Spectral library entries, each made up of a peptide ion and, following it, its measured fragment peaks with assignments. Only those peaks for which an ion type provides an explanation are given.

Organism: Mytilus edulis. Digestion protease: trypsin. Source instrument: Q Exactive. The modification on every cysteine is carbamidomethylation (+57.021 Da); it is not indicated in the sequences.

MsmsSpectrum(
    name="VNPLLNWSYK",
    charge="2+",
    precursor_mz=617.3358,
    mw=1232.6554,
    m_z=np.array([86.097,810.413,183.149,1020.549,136.076,129.102,923.498,214.118,697.329,211.143,510.777,147.113,197.092,583.286,397.207,438.271,130.086,310.174,186.123,228.134,251.101,159.091]),
    intensity=np.array([100,58,40,38,31,26,26,26,22,22,20,18,17,16,12,12,11,10,8,8,7,7]),
    assignment=["imm L/I","y6","PL-CO internal","y8","imm Y","y1-H2O","y7","b2","y5","PL internal","y8++","y1","b2-NH3","y4","y3","NPLL internal","y1-NH3","y2","a2","LN internal","SY internal","imm W"]
)
Conf.: very strong